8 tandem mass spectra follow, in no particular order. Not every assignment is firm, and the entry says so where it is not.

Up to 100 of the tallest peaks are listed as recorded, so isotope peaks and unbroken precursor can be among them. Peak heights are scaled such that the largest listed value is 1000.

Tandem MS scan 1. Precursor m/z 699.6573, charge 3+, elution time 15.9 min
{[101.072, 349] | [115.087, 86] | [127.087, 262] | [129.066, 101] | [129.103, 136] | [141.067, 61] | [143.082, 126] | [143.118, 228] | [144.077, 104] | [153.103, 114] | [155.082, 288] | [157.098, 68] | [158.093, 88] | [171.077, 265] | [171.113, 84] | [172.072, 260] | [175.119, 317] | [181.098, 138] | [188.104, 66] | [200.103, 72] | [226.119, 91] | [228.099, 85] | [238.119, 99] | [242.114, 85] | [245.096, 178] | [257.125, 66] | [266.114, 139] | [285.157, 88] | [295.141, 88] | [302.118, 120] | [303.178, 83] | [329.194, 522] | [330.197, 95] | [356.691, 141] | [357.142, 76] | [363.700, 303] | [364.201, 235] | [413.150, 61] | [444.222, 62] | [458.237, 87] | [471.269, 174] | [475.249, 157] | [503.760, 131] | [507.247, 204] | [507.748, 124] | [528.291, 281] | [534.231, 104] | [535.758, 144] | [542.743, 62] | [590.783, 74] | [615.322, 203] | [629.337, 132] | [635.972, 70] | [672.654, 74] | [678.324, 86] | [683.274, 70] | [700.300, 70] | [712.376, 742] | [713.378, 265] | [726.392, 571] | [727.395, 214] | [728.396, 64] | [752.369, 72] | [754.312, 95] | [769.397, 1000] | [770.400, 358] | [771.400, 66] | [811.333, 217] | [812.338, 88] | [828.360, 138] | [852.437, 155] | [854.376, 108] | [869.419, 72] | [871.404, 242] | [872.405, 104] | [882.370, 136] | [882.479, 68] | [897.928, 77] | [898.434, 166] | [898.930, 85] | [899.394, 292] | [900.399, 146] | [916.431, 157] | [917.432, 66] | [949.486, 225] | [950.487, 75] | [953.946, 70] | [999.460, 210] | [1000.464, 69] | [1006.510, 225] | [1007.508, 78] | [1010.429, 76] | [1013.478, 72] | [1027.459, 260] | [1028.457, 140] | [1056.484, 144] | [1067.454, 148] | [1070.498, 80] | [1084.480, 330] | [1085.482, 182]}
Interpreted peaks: y(1) +R = 175.119 | y(3) +GA = 303.178 | y(5) +PA = 471.269 | y(6) +G = 528.291 | y(7) +S = 615.322 | y(8) +P = 712.376 | y(8) 2+ = 356.691 | y(9) +G = 769.397 | y(10) +M[Oxidation] = 916.431 | y(11) +P = 1013.478 | y(11) 2+ = 507.247 | y(12) +G = 1070.498 | y(12) 2+ = 535.758 | b(8) = 828.360 | b(9) +A = 899.394 | b(10) +Q = 1027.459 | b(11) +G = 1084.480 | b(11) 2+ = 542.743 | y(9)-NH3 = 752.369 | y(10)-CH4SO = 852.437 | y(11)-CH4SO = 949.486 | y(11)-CH4SO 2+ = 475.249 | y(12)-CH4SO = 1006.510 | y(12)-CH4SO 2+ = 503.760 | y(13)-H2O 2+ = 590.783 | b(6)-NH3 = 683.274 | b(7)-NH3 = 754.312 | b(8)-NH3 = 811.333 | b(9)-NH3 = 882.370 | b(10)-NH3 = 1010.429 | b(11)-NH3 = 1067.454 | b(11)-NH3 2+ = 534.231 | a(1) = 101.072 | a(2) = 158.093 | a(9) = 871.404 | a(10) = 999.460 | a(11) = 1056.484 | prec-CH4SO 3+ = 678.324 | GP-CO internal = 127.087 | AG internal = 129.066 | GP internal = 155.082 | AQ internal = 200.103 | GPA internal = 226.119 | GPS internal = 242.114 | PM[Oxidation] internal = 245.096 | GAQ internal = 257.125 | GPM[Oxidation] internal = 302.118 | y(11) 2+ M+1 = 507.748 | y(8) M+1 = 713.378 | y(9) M+1 = 770.400 | y(9) M+2 = 771.400 | b(8)-NH3 M+1 = 812.338 | a(9) M+1 = 872.405 | b(9) M+1 = 900.399 | y(10) M+1 = 917.432 | y(11)-CH4SO M+1 = 950.487 | a(10) M+1 = 1000.464 | y(12)-CH4SO M+1 = 1007.508 | b(10) M+1 = 1028.457 | b(11) M+1 = 1085.482
Peptide matches:
#1 QGDRGE[Carbamidomethyl]AGAQGPM[Oxidation]GPSGPAGAR [25%]
#2 [Carbamidomethyl]-QGDRGEAGAQGPM[Oxidation]GPSGPAGAR [20%]
#3 QGD[Carbamidomethyl]RGEAGAQGPM[Oxidation]GPSGPAGAR [20%]
The peaks do not settle the modification site.
Neutral mass: 2095.950 Da

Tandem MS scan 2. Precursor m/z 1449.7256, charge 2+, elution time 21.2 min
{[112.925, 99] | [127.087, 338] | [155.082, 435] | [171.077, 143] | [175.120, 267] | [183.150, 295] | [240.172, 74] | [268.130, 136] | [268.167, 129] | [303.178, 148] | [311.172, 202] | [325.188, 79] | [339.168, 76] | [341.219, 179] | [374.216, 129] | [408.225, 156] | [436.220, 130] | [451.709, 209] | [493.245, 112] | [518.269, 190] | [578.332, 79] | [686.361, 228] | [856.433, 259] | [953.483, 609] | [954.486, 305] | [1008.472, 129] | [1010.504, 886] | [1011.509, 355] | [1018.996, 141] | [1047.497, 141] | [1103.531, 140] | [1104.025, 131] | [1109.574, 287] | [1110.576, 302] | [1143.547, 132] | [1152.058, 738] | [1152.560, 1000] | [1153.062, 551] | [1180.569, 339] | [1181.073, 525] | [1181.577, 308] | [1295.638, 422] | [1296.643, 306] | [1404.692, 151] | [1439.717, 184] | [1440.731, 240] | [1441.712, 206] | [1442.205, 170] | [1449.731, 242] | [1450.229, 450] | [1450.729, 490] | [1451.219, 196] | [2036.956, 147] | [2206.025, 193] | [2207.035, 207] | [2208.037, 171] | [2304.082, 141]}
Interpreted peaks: no assignments
Peptide matches: unknown
Neutral mass: 2897.437 Da

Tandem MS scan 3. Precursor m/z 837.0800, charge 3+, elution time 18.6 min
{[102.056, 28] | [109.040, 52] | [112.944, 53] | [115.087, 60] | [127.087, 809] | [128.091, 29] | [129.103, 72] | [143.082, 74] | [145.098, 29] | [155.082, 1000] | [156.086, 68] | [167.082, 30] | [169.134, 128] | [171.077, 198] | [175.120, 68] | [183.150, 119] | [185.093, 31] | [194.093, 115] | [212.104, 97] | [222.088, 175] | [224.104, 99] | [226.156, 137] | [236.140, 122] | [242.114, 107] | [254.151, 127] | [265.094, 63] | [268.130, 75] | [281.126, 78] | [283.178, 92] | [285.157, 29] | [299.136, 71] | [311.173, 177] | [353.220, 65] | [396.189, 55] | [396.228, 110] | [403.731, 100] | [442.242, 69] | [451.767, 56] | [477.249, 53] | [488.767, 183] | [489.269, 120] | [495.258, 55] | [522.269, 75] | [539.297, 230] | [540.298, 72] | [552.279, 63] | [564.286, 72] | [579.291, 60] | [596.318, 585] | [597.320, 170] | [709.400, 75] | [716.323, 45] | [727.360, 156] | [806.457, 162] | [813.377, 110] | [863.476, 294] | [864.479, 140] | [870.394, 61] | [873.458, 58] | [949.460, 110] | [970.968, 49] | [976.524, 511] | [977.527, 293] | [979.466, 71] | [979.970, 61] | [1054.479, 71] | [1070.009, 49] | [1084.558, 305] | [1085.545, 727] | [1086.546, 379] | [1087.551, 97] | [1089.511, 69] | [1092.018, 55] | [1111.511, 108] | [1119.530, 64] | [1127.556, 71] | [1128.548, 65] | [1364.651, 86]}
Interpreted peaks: no assignments
Peptide matches: unknown
Neutral mass: 2508.218 Da

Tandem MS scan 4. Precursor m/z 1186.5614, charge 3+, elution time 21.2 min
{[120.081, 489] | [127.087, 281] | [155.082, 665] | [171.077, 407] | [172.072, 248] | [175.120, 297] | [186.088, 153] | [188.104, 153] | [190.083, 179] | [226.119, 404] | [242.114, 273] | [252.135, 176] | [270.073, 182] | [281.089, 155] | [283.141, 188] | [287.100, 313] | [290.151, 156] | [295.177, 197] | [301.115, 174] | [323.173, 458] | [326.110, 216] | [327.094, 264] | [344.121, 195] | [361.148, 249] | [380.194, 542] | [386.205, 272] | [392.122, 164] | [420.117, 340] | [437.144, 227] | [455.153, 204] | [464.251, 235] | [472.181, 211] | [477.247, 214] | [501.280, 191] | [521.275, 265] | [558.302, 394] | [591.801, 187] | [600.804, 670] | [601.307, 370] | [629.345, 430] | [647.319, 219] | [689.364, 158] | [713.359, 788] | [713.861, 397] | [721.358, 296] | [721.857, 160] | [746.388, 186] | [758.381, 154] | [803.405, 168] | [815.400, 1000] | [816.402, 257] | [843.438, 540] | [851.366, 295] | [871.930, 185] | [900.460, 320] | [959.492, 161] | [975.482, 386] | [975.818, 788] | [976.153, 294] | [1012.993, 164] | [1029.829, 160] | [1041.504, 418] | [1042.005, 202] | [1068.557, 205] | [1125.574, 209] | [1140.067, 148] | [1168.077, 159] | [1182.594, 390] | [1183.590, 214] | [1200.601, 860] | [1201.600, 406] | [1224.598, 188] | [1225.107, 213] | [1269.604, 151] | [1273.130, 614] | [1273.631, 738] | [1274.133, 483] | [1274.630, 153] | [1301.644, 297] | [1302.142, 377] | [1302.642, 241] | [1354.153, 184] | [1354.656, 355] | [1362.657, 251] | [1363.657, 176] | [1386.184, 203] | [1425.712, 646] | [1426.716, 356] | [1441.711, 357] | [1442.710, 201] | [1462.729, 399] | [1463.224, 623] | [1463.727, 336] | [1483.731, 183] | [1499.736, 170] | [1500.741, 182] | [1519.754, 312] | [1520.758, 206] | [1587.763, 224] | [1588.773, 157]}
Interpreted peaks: b(2) +GP = 155.082 | b(3) +P = 252.135 | b(5) +GA = 380.194 | a(2) = 127.087
Peptide matches:
#1 GPPGAVGSPGVNGAPGEAGRDGNPGN[Deamidated]DGPPGRDGQPGHK [25%]
#2 GPPGAVGSPGVNGAPGEAGRDGNPGNDGPPGRDGQPGHK picked at isotope +1 [10%]
#3 GPPGAVGSPGVNGAPGEAGRDGN[Deamidated]PGNDGPPGRDGQPGHK [10%]
#4 GPPGAVGSPGVN[Deamidated]GAPGEAGRDGNPGNDGPPGRDGQPGHK [5%]
Deamidation and a 13C precursor both add about 1 Da.
Neutral mass: 3556.662 Da

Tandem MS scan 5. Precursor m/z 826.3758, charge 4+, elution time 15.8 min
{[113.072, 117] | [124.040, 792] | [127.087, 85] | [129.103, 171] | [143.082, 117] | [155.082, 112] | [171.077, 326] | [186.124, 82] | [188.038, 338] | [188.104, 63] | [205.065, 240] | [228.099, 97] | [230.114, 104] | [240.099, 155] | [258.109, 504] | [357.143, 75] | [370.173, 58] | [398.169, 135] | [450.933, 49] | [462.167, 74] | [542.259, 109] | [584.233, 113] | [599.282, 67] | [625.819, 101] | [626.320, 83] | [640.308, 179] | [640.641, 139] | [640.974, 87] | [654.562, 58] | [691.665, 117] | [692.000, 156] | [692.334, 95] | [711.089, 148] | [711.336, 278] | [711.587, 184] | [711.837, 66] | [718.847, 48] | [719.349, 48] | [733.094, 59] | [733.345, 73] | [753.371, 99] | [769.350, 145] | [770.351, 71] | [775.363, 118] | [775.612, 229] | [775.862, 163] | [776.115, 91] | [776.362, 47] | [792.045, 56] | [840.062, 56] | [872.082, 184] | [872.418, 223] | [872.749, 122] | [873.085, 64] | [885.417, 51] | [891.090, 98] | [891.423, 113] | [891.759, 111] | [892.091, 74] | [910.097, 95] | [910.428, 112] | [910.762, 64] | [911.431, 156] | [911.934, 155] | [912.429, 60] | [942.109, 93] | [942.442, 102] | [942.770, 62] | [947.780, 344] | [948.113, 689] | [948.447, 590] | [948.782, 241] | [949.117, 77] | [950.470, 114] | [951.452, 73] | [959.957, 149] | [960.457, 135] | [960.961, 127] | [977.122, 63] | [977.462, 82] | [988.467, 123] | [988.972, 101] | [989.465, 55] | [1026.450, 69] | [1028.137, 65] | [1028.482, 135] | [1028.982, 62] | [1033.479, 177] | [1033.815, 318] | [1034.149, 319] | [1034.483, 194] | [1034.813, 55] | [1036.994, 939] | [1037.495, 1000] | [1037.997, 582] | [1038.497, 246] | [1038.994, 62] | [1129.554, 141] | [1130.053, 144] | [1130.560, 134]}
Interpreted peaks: y(10) = 950.470 | y(13) 2+ +SGR = 625.819 | y(15) 2+ +GE = 718.847 | y(19) 2+ = 911.431 | y(20) 2+ +P = 959.957 | y(20) 3+ = 640.308 | y(21) 2+ +G = 988.467 | y(22) 2+ +P = 1036.994 | y(22) 3+ = 691.665 | y(24) 2+ +GK = 1129.554 | y(24) 3+ = 753.371 | y(28) 3+ = 872.082 | y(29) 3+ +G = 891.090 | y(30) 3+ +G = 910.097 | y(31) 3+ +P[Oxidation] = 947.780 | y(34) 3+ +P[Oxidation]GS = 1033.479 | y(34) 4+ = 775.363 | b(2) +GM[Oxidation] = 205.065 | b(5) +P[Oxidation]GS = 462.167 | y(20)-NH3 2+ = 951.452 | y(22)-NH3 2+ = 1028.482 | b(5)-CH4SO = 398.169 | P[Oxidation]GG internal = 228.099 | P[Oxidation]GS-H2O internal = 240.099 | P[Oxidation]GS internal = 258.109 | PGSD internal = 357.143 | PGSDGK internal = 542.259 | y(13) 2+ M+1 = 626.320 | y(20) 3+ M+1 = 640.641 | y(20) 3+ M+2 = 640.974 | y(22) 3+ M+1 = 692.000 | y(22) 3+ M+2 = 692.334 | y(15) 2+ M+1 = 719.349 | y(34) 4+ M+1 = 775.612 | y(34) 4+ M+2 = 775.862 | y(34) 4+ M+3 = 776.115 | y(28) 3+ M+1 = 872.418 | y(28) 3+ M+2 = 872.749 | y(28) 3+ M+3 = 873.085 | y(29) 3+ M+1 = 891.423 | y(29) 3+ M+2 = 891.759 | y(29) 3+ M+3 = 892.091 | y(30) 3+ M+1 = 910.428 | y(30) 3+ M+2 = 910.762 | y(19) 2+ M+1 = 911.934 | y(19) 2+ M+2 = 912.429 | y(31) 3+ M+1 = 948.113 | y(31) 3+ M+2 = 948.447 | y(31) 3+ M+3 = 948.782 | y(20) 2+ M+1 = 960.457 | y(20) 2+ M+2 = 960.961 | y(21) 2+ M+1 = 988.972 | y(22)-NH3 2+ M+1 = 1028.982 | y(34) 3+ M+1 = 1033.815 | y(34) 3+ M+2 = 1034.149 | y(34) 3+ M+3 = 1034.483 | y(22) 2+ M+1 = 1037.495 | y(22) 2+ M+2 = 1037.997 | y(22) 2+ M+3 = 1038.497 | y(24) 2+ M+1 = 1130.053 | y(24) 2+ M+2 = 1130.560
Peptide matches:
#1 GM[Oxidation]P[Oxidation]GSP[Oxidation]GGPGSDGKPGPP[Oxidation]GSQGESGRP[Oxidation]GPP[Oxidation]GPSGPR [30%]
Neutral mass: 3301.474 Da

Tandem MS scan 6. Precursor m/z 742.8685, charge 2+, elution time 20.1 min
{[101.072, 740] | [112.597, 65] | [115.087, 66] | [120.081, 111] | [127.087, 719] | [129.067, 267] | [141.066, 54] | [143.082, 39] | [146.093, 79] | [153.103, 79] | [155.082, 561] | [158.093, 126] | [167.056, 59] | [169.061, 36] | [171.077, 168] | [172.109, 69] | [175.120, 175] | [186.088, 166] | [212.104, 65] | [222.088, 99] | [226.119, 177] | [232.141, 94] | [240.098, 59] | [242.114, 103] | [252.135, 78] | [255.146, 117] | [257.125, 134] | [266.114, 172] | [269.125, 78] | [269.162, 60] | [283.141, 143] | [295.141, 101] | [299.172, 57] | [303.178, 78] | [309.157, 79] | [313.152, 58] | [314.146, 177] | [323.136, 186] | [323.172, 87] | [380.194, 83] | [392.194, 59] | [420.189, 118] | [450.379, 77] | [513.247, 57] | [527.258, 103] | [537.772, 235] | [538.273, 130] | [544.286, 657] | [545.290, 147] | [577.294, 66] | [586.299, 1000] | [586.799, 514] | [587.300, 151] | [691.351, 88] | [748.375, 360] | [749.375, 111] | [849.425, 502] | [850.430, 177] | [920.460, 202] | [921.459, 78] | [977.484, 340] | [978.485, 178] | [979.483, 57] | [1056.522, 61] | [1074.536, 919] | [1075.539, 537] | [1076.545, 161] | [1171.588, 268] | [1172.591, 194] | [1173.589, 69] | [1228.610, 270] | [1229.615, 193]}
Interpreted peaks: y(1) +R = 175.120 | y(2) +G = 232.141 | y(3) +A = 303.178 | y(6) +P[Oxidation]GA = 544.286 | y(7) +F = 691.351 | y(8) +G = 748.375 | y(9) +T = 849.425 | y(10) +A = 920.460 | y(11) +G = 977.484 | y(12) +P = 1074.536 | y(12) 2+ = 537.772 | y(13) +P = 1171.588 | y(13) 2+ = 586.299 | y(14) +G = 1228.610 | b(2) +GA = 129.067 | b(3) +Q = 257.125 | b(4) +G = 314.146 | y(1)-NH3 = 158.093 | y(6)-NH3 = 527.258 | y(12)-H2O = 1056.522 | y(13)-H2O 2+ = 577.294 | b(3)-NH3 = 240.098 | a(2) = 101.072 | AA-CO internal = 115.087 | GP-CO internal = 127.087 | AA internal = 143.082 | GP internal = 155.082 | P[Oxidation]G internal = 171.077 | QG internal = 186.088 | PGA internal = 226.119 | P[Oxidation]GA internal = 242.114 | GPP internal = 252.135 | QGP internal = 283.141 | GPPG internal = 309.157 | P[Oxidation]GAA internal = 313.152 | PPGA internal = 323.172 | QGPP internal = 380.194 | F immonium = 120.081 | y(12) 2+ M+1 = 538.273 | y(6) M+1 = 545.290 | y(13) 2+ M+1 = 586.799 | y(13) 2+ M+2 = 587.300 | y(8) M+1 = 749.375 | y(9) M+1 = 850.430 | y(10) M+1 = 921.459 | y(11) M+1 = 978.485 | y(11) M+2 = 979.483 | y(12) M+1 = 1075.539 | y(12) M+2 = 1076.545 | y(13) M+1 = 1172.591 | y(13) M+2 = 1173.589 | y(14) M+1 = 1229.615
Peptide matches:
#1 GAQGPPGATGFP[Oxidation]GAAGR [70%]
Neutral mass: 1483.722 Da

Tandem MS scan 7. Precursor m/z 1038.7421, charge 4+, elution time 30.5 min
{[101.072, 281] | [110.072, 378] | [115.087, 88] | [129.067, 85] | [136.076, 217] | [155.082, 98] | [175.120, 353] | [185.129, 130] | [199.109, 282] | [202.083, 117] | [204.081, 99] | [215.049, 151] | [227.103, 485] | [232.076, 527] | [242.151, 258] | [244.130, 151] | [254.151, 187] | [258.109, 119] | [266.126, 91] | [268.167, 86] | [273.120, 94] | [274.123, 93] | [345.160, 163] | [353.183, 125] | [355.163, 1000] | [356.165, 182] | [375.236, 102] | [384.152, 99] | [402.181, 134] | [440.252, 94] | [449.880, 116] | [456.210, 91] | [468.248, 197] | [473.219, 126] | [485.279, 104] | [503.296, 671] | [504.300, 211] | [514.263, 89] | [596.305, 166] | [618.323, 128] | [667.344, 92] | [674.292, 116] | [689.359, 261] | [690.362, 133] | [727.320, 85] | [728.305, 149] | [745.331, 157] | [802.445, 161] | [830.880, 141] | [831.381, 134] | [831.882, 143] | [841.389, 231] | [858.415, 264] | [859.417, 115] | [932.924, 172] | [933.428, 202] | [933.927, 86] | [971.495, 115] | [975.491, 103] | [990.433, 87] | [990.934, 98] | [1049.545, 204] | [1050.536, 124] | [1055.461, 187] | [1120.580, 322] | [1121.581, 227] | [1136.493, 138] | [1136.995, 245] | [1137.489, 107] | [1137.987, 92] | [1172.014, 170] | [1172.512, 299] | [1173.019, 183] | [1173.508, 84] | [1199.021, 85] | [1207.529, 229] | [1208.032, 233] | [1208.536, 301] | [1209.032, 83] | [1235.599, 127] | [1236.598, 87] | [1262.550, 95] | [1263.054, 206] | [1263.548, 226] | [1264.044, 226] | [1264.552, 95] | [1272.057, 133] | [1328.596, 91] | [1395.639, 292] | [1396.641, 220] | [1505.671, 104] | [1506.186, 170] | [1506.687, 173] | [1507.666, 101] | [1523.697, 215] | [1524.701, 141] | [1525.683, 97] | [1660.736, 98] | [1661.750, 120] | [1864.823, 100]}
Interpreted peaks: y(1) +R = 175.120 | y(3) +TV = 375.236 | y(4) +Q = 503.296 | y(5) +D = 618.323 | y(6) +A = 689.359 | y(7) +L = 802.445 | y(9) +GW[Trp->Kynurenin] = 1049.545 | y(10) +A = 1120.580 | y(11) +D = 1235.599 | y(12) +C[Carbamidomethyl] = 1395.639 | y(13) +Q = 1523.697 | y(14) 2+ +H = 830.880 | y(16) 2+ +GF = 932.924 | y(17) 2+ +D = 990.433 | y(19) 2+ +YE = 1136.493 | y(20) 2+ +A = 1172.014 | y(21) 2+ +A = 1207.529 | b(2) +AC[Carbamidomethyl] = 232.076 | b(3) +L = 345.160 | b(4) +Q = 473.219 | b(6) +NS = 674.292 | b(7) +A = 745.331 | b(8) +I = 858.415 | b(9) +I = 971.495 | y(4)-H2O = 485.279 | y(8)-NH3 = 975.491 | y(13)-H2O = 1505.671 | y(21)-NH3 2+ = 1199.021 | y(22)-H2O 2+ = 1262.550 | y(22)-NH3 2+ = 1263.054 | b(7)-H2O = 727.320 | b(7)-NH3 = 728.305 | b(8)-NH3 = 841.389 | b(27)-H2O 2+ = 1507.666 | a(2) = 204.081 | AG internal = 129.067 | AI internal = 185.129 | TP internal = 199.109 | NS internal = 202.083 | PE internal = 227.103 | LQ internal = 242.151 | EQ internal = 258.109 | HQ internal = 266.126 | NSA internal = 273.120 | C[Carbamidomethyl]L internal = 274.123 | PEQ internal = 355.163 | C[Carbamidomethyl]LQ internal = 402.181 | TPEQ internal = 456.210 | PEQL internal = 468.248 | PEQLQ internal = 596.305 | PEQLQA internal = 667.344 | Q immonium = 101.072 | H immonium = 110.072 | Y immonium = 136.076 | PEQ internal M+1 = 356.165 | y(4) M+1 = 504.300 | y(6) M+1 = 690.362 | y(14) 2+ M+1 = 831.381 | y(14) 2+ M+2 = 831.882 | b(8) M+1 = 859.417 | y(16) 2+ M+1 = 933.428 | y(16) 2+ M+2 = 933.927 | y(17) 2+ M+1 = 990.934 | y(10) M+1 = 1121.581 | y(19) 2+ M+1 = 1136.995 | y(19) 2+ M+2 = 1137.489 | y(19) 2+ M+3 = 1137.987 | y(20) 2+ M+1 = 1172.512 | y(20) 2+ M+2 = 1173.019 | y(21) 2+ M+1 = 1208.032 | y(21) 2+ M+2 = 1208.536 | y(21) 2+ M+3 = 1209.032 | y(11) M+1 = 1236.598 | y(22)-NH3 2+ M+1 = 1263.548 | y(22)-NH3 2+ M+2 = 1264.044 | y(22)-NH3 2+ M+3 = 1264.552 | y(12) M+1 = 1396.641 | y(13)-H2O M+1 = 1506.687 | y(13) M+1 = 1524.701
Peptide matches:
#1 AC[Carbamidomethyl]LQNSAIIATPEQLQAAYEDGFHQC[Carbamidomethyl]DAGW[Trp->Kynurenin]LADQTVR [90%]
Elemental formula: C177H271N51O61S2
Calculated monoisotopic mass: 4150.9113 Da
Error: +6.7 ppm
Matched intensity: 86%
Cleavages seen: 24 of 36
Neutral mass: 4150.939 Da

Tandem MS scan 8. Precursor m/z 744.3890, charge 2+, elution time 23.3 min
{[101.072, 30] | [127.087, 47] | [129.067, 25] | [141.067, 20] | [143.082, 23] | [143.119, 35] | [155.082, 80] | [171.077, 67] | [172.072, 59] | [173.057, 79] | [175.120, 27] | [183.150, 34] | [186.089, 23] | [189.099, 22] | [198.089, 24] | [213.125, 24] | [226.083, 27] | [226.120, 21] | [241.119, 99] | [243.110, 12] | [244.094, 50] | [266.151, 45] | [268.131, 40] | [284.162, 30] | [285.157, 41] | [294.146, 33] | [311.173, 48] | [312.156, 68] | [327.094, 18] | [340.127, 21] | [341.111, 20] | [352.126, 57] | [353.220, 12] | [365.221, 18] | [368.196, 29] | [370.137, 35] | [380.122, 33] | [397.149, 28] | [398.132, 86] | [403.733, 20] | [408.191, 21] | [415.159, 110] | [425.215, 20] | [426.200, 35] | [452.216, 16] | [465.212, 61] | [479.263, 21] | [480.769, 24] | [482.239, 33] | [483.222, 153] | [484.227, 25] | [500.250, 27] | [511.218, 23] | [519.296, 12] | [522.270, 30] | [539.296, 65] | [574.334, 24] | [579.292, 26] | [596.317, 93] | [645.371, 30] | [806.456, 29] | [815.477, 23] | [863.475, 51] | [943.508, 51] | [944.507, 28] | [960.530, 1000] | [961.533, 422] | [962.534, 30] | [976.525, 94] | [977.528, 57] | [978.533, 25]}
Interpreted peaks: y(1) +R = 175.120 | y(5) = 539.296 | y(6) +G = 596.317 | y(8) +PI = 806.456 | y(8) 2+ = 403.733 | y(9) +G = 863.475 | y(10) +P = 960.530 | y(10) 2+ = 480.769 | b(2) +DG = 173.057 | b(3) +A = 244.094 | b(5) +NG = 415.159 | y(4)-NH3 = 425.215 | y(5)-NH3 = 522.270 | y(6)-NH3 = 579.292 | y(10)-NH3 = 943.508 | b(3)-H2O = 226.083 | b(4)-H2O = 340.127 | b(4)-NH3 = 341.111 | b(5)-H2O = 397.149 | b(5)-NH3 = 398.132 | b(6)-NH3 = 511.218 | GA-CO internal = 101.072 | PG-CO internal = 127.087 | GA internal = 129.067 | P[Oxidation]G-CO internal = 143.082 | PG internal = 155.082 | P[Oxidation]G internal = 171.077 | NG internal = 172.072 | AN internal = 186.089 | GAN internal = 243.110 | GPP[Oxidation] internal = 268.131 | NGI internal = 285.157 | IPGP internal = 365.221 | PGPIGP internal = 519.296 | y(10)-NH3 M+1 = 944.507 | y(10) M+1 = 961.533 | y(10) M+2 = 962.534
Peptide matches:
#1 DGANGIPGPIGPP[Oxidation]GPR [70%]
Neutral mass: 1486.763 Da

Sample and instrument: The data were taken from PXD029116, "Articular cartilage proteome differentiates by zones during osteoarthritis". The sample under study is from Homo sapiens. Laser microdissection of cartilage zones, in situ trypsin digestion with RapiGest, label-free data-dependent LC-MS/MS on Q Exactive with Dionex Ultimate 3000 nanoLC. The peptides result from digestion with trypsin. Which instrument? Q Exactive.